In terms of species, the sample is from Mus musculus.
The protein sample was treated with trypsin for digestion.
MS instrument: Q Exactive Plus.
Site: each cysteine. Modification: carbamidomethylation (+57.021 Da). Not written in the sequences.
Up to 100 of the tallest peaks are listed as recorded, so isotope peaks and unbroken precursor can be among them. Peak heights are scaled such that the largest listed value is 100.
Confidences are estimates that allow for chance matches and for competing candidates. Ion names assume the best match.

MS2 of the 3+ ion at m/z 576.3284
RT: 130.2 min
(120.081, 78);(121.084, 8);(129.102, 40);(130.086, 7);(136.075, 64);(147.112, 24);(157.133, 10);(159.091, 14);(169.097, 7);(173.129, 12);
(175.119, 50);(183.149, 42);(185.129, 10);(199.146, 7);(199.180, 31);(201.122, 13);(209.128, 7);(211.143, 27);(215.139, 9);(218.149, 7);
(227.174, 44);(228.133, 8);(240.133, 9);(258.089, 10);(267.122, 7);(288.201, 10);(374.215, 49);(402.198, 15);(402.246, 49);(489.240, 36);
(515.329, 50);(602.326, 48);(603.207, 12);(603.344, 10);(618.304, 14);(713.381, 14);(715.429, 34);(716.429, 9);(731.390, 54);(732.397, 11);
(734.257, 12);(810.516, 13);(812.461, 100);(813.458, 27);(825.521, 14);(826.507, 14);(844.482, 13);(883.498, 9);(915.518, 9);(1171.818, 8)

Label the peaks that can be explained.
y1+ at 175.119; y4+ at 374.215; y5+ at 489.240; y6+ at 602.326; y8+ at 812.461; y9+ at 883.498; b6+ at 618.304; b7+ at 731.390; b8+ at 844.482; b9+ at 915.518; b7-H2O+ at 713.381; b7+ isotope at 732.397; y8+ isotope at 813.458

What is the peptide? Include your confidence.
KTATDTLIAPLLDAGAR
Estimated probability: 0.99
Alternative assignments: none